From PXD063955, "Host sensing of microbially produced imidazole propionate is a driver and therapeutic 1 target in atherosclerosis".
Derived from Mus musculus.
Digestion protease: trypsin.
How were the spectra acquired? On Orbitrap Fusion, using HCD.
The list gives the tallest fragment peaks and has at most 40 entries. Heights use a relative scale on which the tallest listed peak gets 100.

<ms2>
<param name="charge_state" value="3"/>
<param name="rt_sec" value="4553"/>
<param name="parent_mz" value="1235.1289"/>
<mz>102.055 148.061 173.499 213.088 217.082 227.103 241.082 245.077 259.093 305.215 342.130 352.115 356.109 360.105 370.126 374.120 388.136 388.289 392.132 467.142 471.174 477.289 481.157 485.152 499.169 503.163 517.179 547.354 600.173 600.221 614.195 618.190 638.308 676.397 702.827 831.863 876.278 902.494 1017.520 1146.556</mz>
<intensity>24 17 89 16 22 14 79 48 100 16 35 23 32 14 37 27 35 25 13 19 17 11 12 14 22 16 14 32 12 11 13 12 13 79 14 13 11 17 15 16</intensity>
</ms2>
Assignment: K[+304.2071]NEPEDEEEEEEEEEEEDDEEEEEDEE
Conf.: moderate
Competing matches: [+304.2071]-KNEPEDEEEEEEEEEEEDDEEEEEDEE [very low]
The fragments leave the site open.
Source protein: High mobility group protein B2 (Hmgb2, P30681)
Location: 184-210
Species: Mus musculus
Fragment matches, taking the likeliest candidate: immonium E (102.06), y1 (148.06), y2-H2O (259.09), whole tag (305.22), int. PED (342.13), int. EDD (360.11), int. EEE-H2O (370.13), y3-H2O (374.12), int. EEE (388.14), y3 (392.13), int. EPED (471.17), y4-H2O (503.16), int. EEEE (517.18), b2 (547.35), b8²⁺ (638.31), b3 (676.40), b9²⁺ (702.83), b11²⁺ (831.86), b5 (902.49), b6 (1017.52), b7 (1146.56)